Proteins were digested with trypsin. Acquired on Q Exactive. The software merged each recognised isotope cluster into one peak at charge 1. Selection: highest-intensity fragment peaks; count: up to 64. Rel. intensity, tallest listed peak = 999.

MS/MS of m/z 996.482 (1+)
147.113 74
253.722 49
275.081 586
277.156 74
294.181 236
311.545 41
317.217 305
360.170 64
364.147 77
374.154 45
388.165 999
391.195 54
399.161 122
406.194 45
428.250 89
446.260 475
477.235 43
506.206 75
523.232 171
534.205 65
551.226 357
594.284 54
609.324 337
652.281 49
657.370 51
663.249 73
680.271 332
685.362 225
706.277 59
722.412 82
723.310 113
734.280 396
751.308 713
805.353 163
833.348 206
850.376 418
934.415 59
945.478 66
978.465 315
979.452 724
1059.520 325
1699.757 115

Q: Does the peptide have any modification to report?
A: Yes; carbamidomethylation on C1.

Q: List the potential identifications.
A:
1. C[Carbamidomethyl]NLYEAVK - 99%

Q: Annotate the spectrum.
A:
147.113,y1
275.081,b2
277.156,internal-LY
317.217,y3
360.170,a3
364.147,internal-YEA
388.165,b3
391.195,internal-NLY
406.194,internal-LYE
428.250,y4-H2O
446.260,y4
477.235,internal-LYEA
523.232,a4
534.205,b4-NH3
551.226,b4
609.324,y5
663.249,b5-NH3
680.271,b5
722.412,y6
723.310,a6
734.280,b6-NH3
751.308,b6
833.348,b7-NH3
850.376,b7
978.465,precursor-H2O
979.452,precursor-NH3

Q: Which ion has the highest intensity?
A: That's b3 at m/z 388.165, in other words the first 3 residues (CNL), charge 1+.

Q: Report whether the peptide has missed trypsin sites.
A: None.

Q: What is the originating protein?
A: Uncharacterized protein (NEMVEDRAFT_v1g245153, A7SGM0), residues 178 to 185.